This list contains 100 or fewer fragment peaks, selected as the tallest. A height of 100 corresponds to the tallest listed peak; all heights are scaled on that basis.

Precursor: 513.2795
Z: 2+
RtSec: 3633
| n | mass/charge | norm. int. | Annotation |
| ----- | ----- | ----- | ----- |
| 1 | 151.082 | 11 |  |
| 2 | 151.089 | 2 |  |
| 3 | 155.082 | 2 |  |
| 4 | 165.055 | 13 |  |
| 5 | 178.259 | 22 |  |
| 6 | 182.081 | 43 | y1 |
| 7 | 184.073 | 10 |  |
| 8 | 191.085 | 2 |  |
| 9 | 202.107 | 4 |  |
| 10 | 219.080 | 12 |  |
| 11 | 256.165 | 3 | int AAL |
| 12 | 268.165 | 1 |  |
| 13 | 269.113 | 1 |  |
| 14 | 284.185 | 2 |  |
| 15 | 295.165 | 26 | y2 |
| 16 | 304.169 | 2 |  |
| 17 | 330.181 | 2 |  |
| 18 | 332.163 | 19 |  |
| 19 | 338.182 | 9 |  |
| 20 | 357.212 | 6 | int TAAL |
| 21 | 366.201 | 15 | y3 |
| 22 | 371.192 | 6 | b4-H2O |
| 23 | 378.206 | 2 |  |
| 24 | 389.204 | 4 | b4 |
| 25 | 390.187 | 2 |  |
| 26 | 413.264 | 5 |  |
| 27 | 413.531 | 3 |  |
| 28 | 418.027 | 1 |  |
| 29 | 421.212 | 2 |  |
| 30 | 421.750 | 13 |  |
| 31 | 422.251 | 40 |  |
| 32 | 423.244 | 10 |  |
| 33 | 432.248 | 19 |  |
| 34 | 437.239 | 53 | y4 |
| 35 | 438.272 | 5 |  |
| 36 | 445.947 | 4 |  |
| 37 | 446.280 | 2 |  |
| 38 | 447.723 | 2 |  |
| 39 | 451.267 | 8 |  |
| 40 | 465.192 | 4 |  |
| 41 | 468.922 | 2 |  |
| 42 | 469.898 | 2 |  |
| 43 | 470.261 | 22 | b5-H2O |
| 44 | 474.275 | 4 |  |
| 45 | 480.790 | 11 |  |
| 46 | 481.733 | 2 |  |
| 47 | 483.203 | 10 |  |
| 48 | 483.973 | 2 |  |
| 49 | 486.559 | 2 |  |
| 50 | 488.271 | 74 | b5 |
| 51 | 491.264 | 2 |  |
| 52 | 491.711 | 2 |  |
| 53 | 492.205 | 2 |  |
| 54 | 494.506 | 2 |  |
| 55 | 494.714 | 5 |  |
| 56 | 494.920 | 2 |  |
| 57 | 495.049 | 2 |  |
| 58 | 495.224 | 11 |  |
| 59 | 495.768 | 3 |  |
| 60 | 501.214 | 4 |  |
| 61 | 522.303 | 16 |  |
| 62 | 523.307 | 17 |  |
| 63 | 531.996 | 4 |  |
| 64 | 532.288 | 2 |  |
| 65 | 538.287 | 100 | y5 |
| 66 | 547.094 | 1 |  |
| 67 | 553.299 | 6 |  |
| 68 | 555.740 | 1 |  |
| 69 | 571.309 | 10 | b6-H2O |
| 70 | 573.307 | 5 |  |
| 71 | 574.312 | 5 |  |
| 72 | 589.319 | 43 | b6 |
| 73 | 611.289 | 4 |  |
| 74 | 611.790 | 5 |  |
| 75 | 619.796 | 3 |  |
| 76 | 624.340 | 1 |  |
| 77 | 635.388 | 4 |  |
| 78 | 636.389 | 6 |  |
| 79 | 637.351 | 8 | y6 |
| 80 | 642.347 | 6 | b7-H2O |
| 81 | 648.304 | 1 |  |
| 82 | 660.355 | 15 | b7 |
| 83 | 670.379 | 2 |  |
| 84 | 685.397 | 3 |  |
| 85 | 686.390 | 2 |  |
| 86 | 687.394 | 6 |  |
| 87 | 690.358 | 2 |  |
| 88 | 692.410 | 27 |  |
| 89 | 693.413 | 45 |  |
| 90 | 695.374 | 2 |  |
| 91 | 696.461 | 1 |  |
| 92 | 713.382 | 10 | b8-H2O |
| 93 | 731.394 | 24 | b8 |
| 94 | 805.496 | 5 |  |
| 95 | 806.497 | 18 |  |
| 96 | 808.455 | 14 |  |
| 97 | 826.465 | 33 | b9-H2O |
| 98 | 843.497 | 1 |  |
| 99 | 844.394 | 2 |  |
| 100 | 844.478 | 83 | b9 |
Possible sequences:
1) TTSVVTAALY - very strong, 99%
Modifications: none
Theoretical neutral mass: 1024.5441 Da
Explained intensity: 53%
Source protein: Mitochondrial ubiquitin ligase activator of NFKB 1 (MUL1, Q969V5)
Protein positions: 17-26
Precursor neutral mass: 1024.544 Da
Residues whose order the peaks leave open: T1-V4
Apparently also in the isolation window: M(ox)ALGLALRY, charge 2, m/z 512.29; its peaks: 219.08 [b2], 332.16 [b3], 338.18 [y2], 451.27 [y3], 522.30 [y4], 573.31 [b6], 635.39 [y5], 686.39 [b7], 692.41 [y6], 805.50 [y7]

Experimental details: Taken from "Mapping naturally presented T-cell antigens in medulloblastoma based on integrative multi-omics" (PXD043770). In terms of species, the sample is from Homo sapiens. The sample: material: brain tumor tissue; clinical group: medulloblastoma; extract: HLA class I immunoprecipitation (W6/32). Undigested sample; no protease applied. The peptide ions were fragmented by CID; the mass spectrometer was Orbitrap Fusion Lumos.